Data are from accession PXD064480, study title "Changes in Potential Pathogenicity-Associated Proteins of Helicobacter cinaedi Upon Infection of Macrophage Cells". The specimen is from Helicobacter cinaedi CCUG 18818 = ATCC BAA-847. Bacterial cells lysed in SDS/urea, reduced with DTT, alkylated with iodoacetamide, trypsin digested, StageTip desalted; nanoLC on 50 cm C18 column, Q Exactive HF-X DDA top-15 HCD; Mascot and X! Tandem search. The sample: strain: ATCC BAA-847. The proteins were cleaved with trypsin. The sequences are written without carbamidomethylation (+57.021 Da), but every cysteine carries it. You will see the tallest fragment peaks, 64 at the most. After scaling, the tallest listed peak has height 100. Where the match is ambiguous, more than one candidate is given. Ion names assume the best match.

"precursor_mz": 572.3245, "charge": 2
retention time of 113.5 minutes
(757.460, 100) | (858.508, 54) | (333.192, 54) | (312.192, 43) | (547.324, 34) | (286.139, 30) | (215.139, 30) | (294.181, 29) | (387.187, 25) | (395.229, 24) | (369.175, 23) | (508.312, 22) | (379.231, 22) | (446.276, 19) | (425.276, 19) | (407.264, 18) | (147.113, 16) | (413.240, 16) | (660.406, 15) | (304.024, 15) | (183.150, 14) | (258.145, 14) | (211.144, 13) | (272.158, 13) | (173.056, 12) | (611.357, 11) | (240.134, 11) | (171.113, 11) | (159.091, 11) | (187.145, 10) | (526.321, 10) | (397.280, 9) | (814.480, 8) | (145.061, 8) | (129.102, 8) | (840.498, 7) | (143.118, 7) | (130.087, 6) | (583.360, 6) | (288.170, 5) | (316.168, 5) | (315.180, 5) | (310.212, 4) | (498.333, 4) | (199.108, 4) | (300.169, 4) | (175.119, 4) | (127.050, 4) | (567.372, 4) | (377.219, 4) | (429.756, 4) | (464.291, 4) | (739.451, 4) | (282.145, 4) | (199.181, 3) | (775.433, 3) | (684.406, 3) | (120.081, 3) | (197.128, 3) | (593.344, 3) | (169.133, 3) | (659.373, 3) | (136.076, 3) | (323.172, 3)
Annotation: 147.113 = y(1), 333.192 = y(2), 446.276 = y(3), 547.324 = y(4), 660.406 = y(5), 757.460 = y(6), 379.231 = y(6)(2+), 858.508 = y(7), 429.756 = y(7)(2+), 173.056 = b(2), 286.139 = b(3), 387.187 = b(4), 129.102 = y(1)-18, 130.087 = y(1)-17, 315.180 = y(2)-18, 316.168 = y(2)-17, 739.451 = y(6)-18, 840.498 = y(7)-18, 369.175 = b(4)-18, 145.061 = a(2), 258.145 = a(3), 143.118 = int. GI-28, 171.113 = int. GI, 183.150 = int. PL-28, 187.145 = int. IT-28, 197.128 = int. IT-18, 199.108 = int. TP, 211.144 = int. PL, 215.139 = int. IT, 272.158 = int. GIT, 294.181 = int. ITP-18, 300.169 = int. IW, 312.192 = int. ITP, 413.240 = int. TPLT, 425.276 = int. ITPL, 611.357 = int. PLTIW, 159.091 = imm. W
Peptide call: DGITPLTIWK
Certainty: secure
Modified residues: none; Formula: C54H86N12O15; Monoisotopic mass: 1142.6336 Da; Error: +0.8 ppm; Share of listed intensity explained: 79%; Bonds covered: 8 of 9; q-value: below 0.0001